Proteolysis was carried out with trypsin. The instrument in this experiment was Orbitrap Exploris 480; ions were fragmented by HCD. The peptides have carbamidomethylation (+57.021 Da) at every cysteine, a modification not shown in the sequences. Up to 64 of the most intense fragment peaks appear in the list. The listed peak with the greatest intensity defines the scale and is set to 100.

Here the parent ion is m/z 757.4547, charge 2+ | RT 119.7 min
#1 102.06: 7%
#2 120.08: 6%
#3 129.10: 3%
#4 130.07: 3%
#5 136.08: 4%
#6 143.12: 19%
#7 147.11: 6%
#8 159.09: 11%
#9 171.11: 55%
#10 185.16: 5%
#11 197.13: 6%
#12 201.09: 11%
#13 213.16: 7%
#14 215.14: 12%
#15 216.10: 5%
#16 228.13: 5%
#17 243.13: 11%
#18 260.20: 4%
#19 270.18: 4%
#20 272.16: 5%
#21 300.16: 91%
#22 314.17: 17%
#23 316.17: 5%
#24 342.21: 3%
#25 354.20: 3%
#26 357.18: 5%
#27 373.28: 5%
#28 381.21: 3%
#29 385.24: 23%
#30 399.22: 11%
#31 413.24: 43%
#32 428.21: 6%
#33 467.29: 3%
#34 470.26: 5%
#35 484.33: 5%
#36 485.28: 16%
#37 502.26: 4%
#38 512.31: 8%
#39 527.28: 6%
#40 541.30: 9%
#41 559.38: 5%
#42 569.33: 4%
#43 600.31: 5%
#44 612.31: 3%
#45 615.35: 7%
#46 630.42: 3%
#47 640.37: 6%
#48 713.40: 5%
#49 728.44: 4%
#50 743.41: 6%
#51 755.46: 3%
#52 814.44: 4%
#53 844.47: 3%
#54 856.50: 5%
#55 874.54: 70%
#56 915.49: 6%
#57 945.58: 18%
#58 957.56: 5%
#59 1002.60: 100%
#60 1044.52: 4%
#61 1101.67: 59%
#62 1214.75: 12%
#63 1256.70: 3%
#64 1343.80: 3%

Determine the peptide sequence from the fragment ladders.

A precursor at m/z 757.4547 with charge 2+ means a neutral mass of 1512.895 Da.

The y-ion series, read from the C-terminus, with a start of 19.018 (water plus a proton):
y1 147.11: +128.09 = K
y2 260.20: +113.09 = L/I
y3 373.28: +113.08 = L/I
y5 559.38: +186.10 = possibly S + V (order not shown)
y6 630.42: +71.04 = A
y8 874.54: +244.12 = possibly F + P, or L/I + M (order not shown)
y9 945.58: +71.04 = A
y10 1002.60: +57.02 = G
y11 1101.67: +99.07 = V
y12 1214.75: +113.08 = L/I
y13 1343.80: +129.05 = E
Last y ion to whole peptide (MH+): 170.10 = possibly A + V, or G + L/I (order not shown)

b ladder from the N-terminus, baseline proton = 1.007:
b2 171.11: +170.10 = possibly A + V, or G + L/I (order not shown)
b3 300.16: +129.05 = E
b4 413.24: +113.08 = L/I
b5 512.31: +99.07 = V
b6 569.33: +57.02 = G
b7 640.37: +71.04 = A

These singly charged ions give only part of the sequence: [170.10 Da]ELVGA[244.12 Da]A[186.10 Da]LLK. L stands for leucine or isoleucine, which have the same mass.

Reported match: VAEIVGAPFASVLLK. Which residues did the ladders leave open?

170.10 = VA (calculated 170.106)
244.12 = PF (calculated 244.121)
186.10 = SV (calculated 186.100)
Calculated mass 1512.892 Da; observed 1512.895 Da.

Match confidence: 99%
Ion assignments: 147.11 y1; 260.20 y2; 373.28 y3; 559.38 y5; 630.42 y6; 874.54 y8; 945.58 y9; 1002.60 y10; 1101.67 y11; 1214.75 y12; 1343.80 y13; 171.11 b2; 300.16 b3; 413.24 b4; 512.31 b5; 569.33 b6; 640.37 b7; 129.10 y1-H2O; 143.12 a2; 272.16 a3; 385.24 a4; 185.16 internal IV-CO; 201.09 internal AE; 213.16 internal IV; 215.14 internal EI-CO; 243.13 internal EI; 270.18 internal IVG; 314.17 internal AEI; 316.17 internal APF; 342.21 internal EIV; 399.22 internal EIVG; 502.26 internal PFASV; 615.35 internal PFASVL; 102.06 imm. E; 120.08 imm. F
Probably mixed in: GLGEMNAEQLWETTLDPNVR, charge 3, m/z 758.37; its peaks: 228.13 b3; 357.18 b4; 485.28 y4; 600.31 y5; 814.44 y7; 915.49 y8